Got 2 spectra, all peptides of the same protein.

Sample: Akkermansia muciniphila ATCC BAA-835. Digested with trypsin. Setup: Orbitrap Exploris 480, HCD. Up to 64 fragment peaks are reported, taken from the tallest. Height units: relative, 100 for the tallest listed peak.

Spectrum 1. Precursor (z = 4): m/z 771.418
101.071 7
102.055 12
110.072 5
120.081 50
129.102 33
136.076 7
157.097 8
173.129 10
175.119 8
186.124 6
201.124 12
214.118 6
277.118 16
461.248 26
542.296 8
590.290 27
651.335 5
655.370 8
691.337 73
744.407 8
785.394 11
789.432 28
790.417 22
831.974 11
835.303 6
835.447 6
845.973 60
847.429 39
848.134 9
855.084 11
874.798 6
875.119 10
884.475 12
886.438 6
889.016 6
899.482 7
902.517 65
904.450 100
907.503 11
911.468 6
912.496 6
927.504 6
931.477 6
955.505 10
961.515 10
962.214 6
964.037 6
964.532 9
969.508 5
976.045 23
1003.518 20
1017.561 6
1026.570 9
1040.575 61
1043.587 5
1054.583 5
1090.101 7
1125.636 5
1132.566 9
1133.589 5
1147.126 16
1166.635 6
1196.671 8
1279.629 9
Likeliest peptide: GKGAVEGWVAVVRPGNILFEVGGVTESQAR (high)
Peak labels: 175.12 -> y1 +R, 461.25 -> y4 +SQA, 590.29 -> y5 +E, 691.34 -> y6 +T, 790.42 -> y7 +V, 847.43 -> y8 +G, 904.45 -> y9 +G, 1003.52 -> y10 +V, 1132.57 -> y11 +E, 1279.63 -> y12 +F, 186.12 -> b2 +GK, 542.30 -> b6, 785.39 -> b8 +GW, 884.48 -> b9 +V, 955.51 -> b10 +A, 1054.58 -> b11 +V, 655.37 -> b13 2+ +VR, 789.43 -> b16 2+ +PGN, 845.97 -> b17 2+ +I, 902.52 -> b18 2+ +L, 976.05 -> b19 2+ +F, 1040.58 -> b20 2+ +E, 1090.10 -> b21 2+ +V, 1147.13 -> b23 2+ +GG, 1196.67 -> b24 2+ +V, 874.80 -> b26 3+ +TE, 886.44 -> y9-H2O, 744.41 -> y14-H2O 2+, 927.50 -> a10, 1026.57 -> a11, 129.10 -> internal-VG-CO, 157.10 -> internal-VG, 173.13 -> internal-VT-CO, 201.12 -> internal-VT, 214.12 -> internal-VGG, 277.12 -> internal-FE, 101.07 -> immonium Q, 102.06 -> immonium E, 120.08 -> immonium F

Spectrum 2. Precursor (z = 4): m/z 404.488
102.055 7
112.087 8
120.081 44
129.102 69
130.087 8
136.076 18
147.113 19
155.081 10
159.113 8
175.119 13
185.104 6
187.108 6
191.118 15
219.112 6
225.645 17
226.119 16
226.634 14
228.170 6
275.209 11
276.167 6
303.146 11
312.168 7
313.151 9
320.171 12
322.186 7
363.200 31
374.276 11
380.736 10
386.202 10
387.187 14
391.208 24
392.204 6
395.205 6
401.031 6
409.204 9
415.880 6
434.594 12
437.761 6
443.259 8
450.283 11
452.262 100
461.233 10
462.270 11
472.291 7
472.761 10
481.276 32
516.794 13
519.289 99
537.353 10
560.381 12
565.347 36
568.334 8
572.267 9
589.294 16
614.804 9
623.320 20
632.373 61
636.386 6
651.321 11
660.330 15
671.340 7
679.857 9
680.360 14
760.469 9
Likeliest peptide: EALRLASNKLGVSTR (high)
Peak labels: 175.12 -> y1 +R, 276.17 -> y2 +T, 363.20 -> y3 +S, 462.27 -> y4 +V, 519.29 -> y5 +G, 632.37 -> y6 +L, 760.47 -> y7 +K, 380.74 -> y7 2+, 437.76 -> y8 2+ +N, 481.28 -> y9 2+ +S, 516.79 -> y10 2+ +A, 434.59 -> y12 3+ +RL, 472.29 -> y13 3+ +L, 472.76 -> y9-NH3 2+, 452.26 -> b4-H2O, 226.63 -> b4-H2O 2+, 565.35 -> b5-H2O, 636.39 -> b6-H2O, 568.33 -> b11-H2O 2+, 102.06 -> a1, 159.11 -> internal-VS-CO, 187.11 -> internal-VS, 386.20 -> internal-LASN, 443.26 -> internal-SNKL, 112.09 -> immonium R-NH3

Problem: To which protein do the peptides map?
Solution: Large ribosomal subunit protein uL16 (rplP, B2UMT2).

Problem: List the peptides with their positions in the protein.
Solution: GKGAVEGWVAVVRPGNILFEVGGVTESQAR (87-116), EALRLASNKLGVSTR (117-131).

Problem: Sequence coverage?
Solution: The coverage comes to 45 of 140 residues, or 32%.